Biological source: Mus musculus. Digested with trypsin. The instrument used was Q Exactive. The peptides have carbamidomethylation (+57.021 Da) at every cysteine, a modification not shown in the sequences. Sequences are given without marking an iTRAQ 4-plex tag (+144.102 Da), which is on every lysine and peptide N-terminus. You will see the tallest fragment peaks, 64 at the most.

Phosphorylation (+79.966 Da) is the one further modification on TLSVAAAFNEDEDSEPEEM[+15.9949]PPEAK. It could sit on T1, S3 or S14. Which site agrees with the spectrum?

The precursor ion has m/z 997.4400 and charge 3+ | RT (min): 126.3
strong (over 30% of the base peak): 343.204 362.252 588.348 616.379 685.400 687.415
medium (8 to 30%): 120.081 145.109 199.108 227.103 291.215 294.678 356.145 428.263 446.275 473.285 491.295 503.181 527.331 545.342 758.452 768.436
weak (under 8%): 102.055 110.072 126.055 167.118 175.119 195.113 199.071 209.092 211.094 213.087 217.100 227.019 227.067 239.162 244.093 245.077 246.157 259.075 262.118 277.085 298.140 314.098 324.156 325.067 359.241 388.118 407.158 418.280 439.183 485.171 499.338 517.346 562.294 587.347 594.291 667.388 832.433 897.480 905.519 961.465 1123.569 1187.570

The modification is on S14: TLSVAAAFNEDEDS[+79.9663]EPEEM[+15.9949]PPEAK. The ion evidence from b5 at 616.379, b6 at 687.415 and b7 at 758.452 matches a modified S14 and not a modification on S3. Localization to S14 is in line with b5 at 616.379, b6 at 687.415 and b7 at 758.452; localization to T1 is not.

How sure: 0.99
Marked peaks: 102.055 = imm. E; 120.081 = imm. F; 145.109 = intact tag; 167.118 = int PP-CO; 195.113 = int PP; 199.108 = int EP-CO; 209.092 = int EP-H2O; 227.067 = int ED-H2O; 227.103 = int EP; 244.093 = int NE; 245.077 = int ED; 246.157 = b1; 259.075 = int EM[+15.9949]-H2O; 262.118 = int FN; 277.085 = int EM[+15.9949]; 291.215 = y1; 294.678 = y4^2; 298.140 = int PEA; 324.156 = int PPE; 343.204 = y5^2; 356.145 = int EPE; 359.241 = b2; 362.252 = y2; 418.280 = a3; 428.263 = b3-H2O; 446.275 = b3; 473.285 = y3-H2O; 491.295 = y3; 503.181 = int PEEM[+15.9949]; 517.346 = a4; 527.331 = b4-H2O; 545.342 = b4; 562.294 = y9-CH4SO^2; 588.348 = y4; 594.291 = y9^2; 616.379 = b5; 667.388 = y5-H2O; 685.400 = y5; 687.415 = b6; 758.452 = b7; 768.436 = y6-CH4SO; 832.433 = y6; 897.480 = y7-CH4SO; 905.519 = b8; 1123.569 = y9-CH4SO; 1187.570 = y9